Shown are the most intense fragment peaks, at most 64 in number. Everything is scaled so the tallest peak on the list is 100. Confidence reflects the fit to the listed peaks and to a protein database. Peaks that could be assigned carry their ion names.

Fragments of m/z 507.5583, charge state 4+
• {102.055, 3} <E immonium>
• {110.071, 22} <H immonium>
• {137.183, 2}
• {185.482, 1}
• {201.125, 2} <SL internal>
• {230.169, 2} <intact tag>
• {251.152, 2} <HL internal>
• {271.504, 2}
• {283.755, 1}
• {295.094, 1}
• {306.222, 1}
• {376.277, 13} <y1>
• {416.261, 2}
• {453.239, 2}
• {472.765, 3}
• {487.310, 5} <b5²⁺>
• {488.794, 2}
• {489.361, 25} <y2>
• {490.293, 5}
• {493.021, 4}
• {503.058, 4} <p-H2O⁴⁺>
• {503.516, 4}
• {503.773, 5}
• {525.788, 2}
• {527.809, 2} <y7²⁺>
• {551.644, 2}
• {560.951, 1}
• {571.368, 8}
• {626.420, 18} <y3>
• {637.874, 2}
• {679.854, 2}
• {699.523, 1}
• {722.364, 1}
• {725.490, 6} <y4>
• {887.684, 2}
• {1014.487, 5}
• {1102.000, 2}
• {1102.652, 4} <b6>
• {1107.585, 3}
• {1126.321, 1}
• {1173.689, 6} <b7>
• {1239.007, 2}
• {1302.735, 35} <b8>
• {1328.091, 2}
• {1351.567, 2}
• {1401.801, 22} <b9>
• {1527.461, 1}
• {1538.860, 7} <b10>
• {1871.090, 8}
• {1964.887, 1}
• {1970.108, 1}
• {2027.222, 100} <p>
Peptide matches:
* (tmt)-K(tmt)SLADEAEVHLK(tmt) (firm, 99%)
Calculated mass: 2026.2031 Da; Precursor error: +0.5 ppm; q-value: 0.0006; Protein match: Growth arrest-specific protein 7 (Gas7, Q60780); Observed mass: 2026.204 Da; Stretches of unproven order: K1-D5

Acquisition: This one is from Mus musculus. Sample details: material: brain myelin; mixed conditions: wild type and FA2H knockout at 6, 13 and 17 months. Cleaved with trypsin. MS used: LTQ Orbitrap Velos. Peaks come from MaxQuant's processed lists, in which most multiply charged fragments are given as 1+.